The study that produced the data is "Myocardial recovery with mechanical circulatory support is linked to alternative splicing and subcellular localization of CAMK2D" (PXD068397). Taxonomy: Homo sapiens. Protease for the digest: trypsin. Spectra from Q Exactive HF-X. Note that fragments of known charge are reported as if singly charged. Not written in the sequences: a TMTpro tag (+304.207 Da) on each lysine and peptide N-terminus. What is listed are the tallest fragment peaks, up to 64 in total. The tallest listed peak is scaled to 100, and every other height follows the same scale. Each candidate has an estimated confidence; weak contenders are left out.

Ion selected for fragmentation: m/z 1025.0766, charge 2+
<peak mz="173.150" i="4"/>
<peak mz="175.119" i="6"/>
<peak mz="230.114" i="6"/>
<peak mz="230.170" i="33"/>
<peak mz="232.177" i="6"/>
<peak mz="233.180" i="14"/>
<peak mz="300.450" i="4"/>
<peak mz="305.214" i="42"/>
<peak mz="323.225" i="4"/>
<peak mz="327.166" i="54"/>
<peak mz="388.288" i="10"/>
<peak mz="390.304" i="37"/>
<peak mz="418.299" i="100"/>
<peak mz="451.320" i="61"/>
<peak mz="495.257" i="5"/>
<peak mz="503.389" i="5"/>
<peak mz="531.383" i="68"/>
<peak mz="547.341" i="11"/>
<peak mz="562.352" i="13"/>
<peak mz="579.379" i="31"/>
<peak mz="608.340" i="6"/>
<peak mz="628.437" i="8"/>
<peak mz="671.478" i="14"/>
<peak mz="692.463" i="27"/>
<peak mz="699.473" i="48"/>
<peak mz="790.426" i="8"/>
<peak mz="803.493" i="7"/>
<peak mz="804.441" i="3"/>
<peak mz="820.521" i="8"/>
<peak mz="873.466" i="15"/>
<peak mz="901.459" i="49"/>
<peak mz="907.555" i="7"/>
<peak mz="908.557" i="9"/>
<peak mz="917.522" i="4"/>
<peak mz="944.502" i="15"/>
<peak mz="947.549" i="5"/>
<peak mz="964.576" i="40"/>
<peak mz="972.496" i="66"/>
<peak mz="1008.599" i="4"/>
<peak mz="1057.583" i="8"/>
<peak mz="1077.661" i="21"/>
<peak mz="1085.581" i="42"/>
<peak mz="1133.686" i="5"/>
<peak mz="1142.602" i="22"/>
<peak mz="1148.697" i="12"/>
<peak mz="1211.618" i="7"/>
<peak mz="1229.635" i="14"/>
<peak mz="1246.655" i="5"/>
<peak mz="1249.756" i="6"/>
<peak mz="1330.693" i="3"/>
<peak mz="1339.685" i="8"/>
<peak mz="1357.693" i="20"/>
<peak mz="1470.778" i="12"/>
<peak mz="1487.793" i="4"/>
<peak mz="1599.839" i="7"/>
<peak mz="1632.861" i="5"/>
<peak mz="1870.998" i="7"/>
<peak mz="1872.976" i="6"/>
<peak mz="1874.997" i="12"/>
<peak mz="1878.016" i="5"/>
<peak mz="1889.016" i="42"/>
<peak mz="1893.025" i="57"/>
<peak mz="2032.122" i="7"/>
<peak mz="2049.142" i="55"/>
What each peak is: 418.299: b1, 972.496: b6, 451.320: y1, 2049.142: precursor, 901.459: b5, 1085.581: b7, 305.214: tag ion, 964.576: y6, 390.304: a1, 579.379: y2, 692.463: y3, 1142.602: b8, 1077.661: y7, 1357.693: b10, 944.502: a6, 873.466: a5, 1229.635: b9, 562.352: y2-NH3, 1470.778: b11, 1148.697: y8, 547.341: b2, 820.521: y4, 1057.583: a7, 1339.685: b10-H2O, 1211.618: b9-H2O, 907.555: y5, 803.493: y4-NH3, 947.549: y6-NH3
Suggested sequence: IED[-18.0106]EQALGSQLQK
Certainty: 0.55
Close rivals: IEDE[-18.0106]QALGSQLQK (0.30); another sequence or form (0.15)
Species: Homo sapiens
Neutral mass: 2048.139 Da